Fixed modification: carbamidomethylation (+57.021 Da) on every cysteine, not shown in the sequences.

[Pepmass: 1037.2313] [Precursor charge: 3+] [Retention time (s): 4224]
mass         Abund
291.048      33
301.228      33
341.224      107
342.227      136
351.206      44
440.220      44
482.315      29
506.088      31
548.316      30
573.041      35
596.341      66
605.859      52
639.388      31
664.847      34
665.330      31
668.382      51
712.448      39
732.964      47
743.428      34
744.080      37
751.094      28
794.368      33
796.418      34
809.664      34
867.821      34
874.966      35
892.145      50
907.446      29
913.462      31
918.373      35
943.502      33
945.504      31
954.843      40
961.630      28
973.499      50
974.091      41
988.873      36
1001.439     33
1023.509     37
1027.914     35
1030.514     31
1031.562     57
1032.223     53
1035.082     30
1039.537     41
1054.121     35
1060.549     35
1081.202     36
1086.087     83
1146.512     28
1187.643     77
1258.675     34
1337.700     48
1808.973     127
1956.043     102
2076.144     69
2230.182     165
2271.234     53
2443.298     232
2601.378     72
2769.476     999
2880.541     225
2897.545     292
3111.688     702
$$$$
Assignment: LVQPASAATTTLFGNVEQAPKDPILGITEK [highly likely]
Elemental formula: C139H229N35O45; Precursor mass error: +0.4 ppm; Bonds covered: 10 of 29; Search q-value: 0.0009; Protein match: Aspartate aminotransferase (CHLRE_06g257950v5, A0A2K3DMH6); Cleavage: one end was not made by the enzyme; Residues whose order the peaks leave open: L1-V2, P4-A5, A8-T9, G14-A19, P20-K30
Matched peaks: b3 341.224 | y10-H2O++ 548.316 | b6 596.341 | y11++ 605.859 | prec-NH3+++ 1031.562 | y19++ 1035.082 | y17 1808.973 | y18 1956.043 | y21 2271.234 | y23 2443.298 | y25 2601.378 | y27 2769.476 | y28-NH3 2880.541 | y28 2897.545

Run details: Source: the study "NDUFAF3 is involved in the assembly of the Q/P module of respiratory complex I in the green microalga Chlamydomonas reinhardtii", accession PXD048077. Sample source (organism): Chlamydomonas reinhardtii. The sample: material: purified mitochondria; extract: immunoprecipitation eluate. Cleavage enzyme: trypsin. Mass spectrometer used: Q Exactive.